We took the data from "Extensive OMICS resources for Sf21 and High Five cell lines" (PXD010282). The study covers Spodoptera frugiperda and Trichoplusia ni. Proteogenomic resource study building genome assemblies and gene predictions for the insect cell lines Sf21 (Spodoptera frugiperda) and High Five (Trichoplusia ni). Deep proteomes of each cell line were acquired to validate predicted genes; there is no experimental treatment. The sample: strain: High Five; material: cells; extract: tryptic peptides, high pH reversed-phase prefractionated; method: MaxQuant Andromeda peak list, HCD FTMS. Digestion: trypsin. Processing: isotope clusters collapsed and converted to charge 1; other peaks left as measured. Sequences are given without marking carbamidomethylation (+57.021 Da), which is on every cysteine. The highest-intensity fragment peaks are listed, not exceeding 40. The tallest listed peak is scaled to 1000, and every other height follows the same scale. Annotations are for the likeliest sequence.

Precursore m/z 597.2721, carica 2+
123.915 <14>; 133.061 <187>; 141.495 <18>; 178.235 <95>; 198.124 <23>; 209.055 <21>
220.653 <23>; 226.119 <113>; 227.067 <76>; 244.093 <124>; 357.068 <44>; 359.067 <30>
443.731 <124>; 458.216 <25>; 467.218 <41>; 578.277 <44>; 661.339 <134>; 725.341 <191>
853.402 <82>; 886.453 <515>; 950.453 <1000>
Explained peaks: {"y4": 578.277, "y5": 725.341, "y6": 853.402, "y7": 950.453, "b2": 244.093, "y5-CH4SO": 661.339, "y7-CH4SO": 886.453, "y7-NH3(2+)": 467.218, "b2-NH3": 227.067, "int QP-CO": 198.124, "int QP": 226.119}
Possible identities:
#1 DQPQFQQM[Oxidation]R (very high, 99%)
Modifications: oxidation on M8; Chemical formula: C49H76N16O17S; Explained intensity: 80%; Cleavages seen: 4 of 8; Observed mass: 1192.530 Da